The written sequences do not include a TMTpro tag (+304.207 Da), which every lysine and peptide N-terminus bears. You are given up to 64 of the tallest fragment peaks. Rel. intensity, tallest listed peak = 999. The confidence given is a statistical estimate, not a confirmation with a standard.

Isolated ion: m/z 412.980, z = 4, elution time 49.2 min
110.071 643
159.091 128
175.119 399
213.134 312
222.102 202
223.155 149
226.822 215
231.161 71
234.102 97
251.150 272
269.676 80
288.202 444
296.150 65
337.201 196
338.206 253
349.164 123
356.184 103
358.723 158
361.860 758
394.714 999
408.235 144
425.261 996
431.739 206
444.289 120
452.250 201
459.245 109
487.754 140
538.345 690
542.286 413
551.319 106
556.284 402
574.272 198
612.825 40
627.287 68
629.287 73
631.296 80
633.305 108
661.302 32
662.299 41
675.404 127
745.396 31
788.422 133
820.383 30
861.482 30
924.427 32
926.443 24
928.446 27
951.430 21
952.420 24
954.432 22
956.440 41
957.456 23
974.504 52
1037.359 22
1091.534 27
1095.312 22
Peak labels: H immonium (110.07); W immonium (159.09); y1 (175.12); y3^2 (213.13); int(HL-CO) (223.16); b1^2 (231.16); int(HL) (251.15); y4^2 (269.68); y2 (288.20); b3^2 (337.20); y5^2 (338.21); b4^2 (394.71); y3-NH3 (408.24); y3 (425.26); b5^2 (487.75); y4 (538.35); b6^2 (556.28); b7^2 (612.83); y5 (675.40); b4 (788.42); y6 (861.48); b5 (974.50); y8 (1091.53)
What it could be:
1. RPDDWHLHLR (very strong)
Formula: C68[13C]7H114N22[15N]2O18
Calculated monoisotopic mass: 1647.8918 Da
Bond coverage: 9 of 9
Observed mass: 1647.891 Da
Residues whose order the peaks leave open: none

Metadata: Protein digestion was performed with trypsin. The spectra were recorded on Orbitrap Fusion Lumos.